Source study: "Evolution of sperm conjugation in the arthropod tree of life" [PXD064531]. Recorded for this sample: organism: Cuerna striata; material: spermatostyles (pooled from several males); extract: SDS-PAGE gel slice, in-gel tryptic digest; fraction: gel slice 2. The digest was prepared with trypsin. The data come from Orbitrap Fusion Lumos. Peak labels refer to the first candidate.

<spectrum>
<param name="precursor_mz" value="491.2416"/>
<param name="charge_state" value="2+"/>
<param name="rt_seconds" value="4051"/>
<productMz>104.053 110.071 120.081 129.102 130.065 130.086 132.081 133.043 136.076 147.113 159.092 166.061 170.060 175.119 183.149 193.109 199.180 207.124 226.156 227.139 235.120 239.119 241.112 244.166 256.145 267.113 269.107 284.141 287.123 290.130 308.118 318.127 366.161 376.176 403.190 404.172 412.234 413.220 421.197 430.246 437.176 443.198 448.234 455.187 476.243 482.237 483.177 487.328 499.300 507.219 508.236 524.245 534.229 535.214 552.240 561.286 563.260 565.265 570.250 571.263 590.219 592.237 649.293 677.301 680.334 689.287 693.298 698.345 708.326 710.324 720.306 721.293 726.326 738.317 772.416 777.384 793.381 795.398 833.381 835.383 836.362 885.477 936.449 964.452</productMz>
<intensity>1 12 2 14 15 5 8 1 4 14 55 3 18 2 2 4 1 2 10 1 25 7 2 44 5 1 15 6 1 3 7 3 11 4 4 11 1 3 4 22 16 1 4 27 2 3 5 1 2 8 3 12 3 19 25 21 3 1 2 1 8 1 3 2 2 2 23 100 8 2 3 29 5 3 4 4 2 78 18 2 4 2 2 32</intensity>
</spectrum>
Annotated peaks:
  147.113 y1+ +K
  244.166 y2+ +P
  430.246 y3+ +W
  561.286 y4+ +M
  698.345 y5+ +H
  795.398 y6+ +P
  284.141 b2+ +WP
  421.197 b3+ +H
  552.240 b4+ +M
  738.317 b5+ +W
  129.102 y1-H2O+
  130.086 y1-NH3+
  226.156 y2-H2O+
  227.139 y2-NH3+
  412.234 y3-H2O+
  413.220 y3-NH3+
  403.190 b3-H2O+
  534.229 b4-H2O+
  720.306 b5-H2O+
  256.145 a2+
  524.245 a4+
  710.324 a5+
  482.237 parent-H2O++
  207.124 int(PH-CO)
  235.120 int(PH)
  241.112 int(HM-CO)
  269.107 int(HM)
  290.130 int(MW-CO)
  318.127 int(MW)
  366.161 int(PHM)
  455.187 int(HMW)
  649.293 int(PHMWP)
  104.053 imm. M
  110.071 imm. H
  159.092 imm. W
Best candidate: WPHMWPK
P(correct): 99%
Formula: C49H64N12O8S
Monoisotopic mass: 980.4691 Da
Matched intensity: 64%
Backbone bonds with an ion: 6 of 6
Precursor neutral mass: 980.469 Da
Residues the ladder does not order: none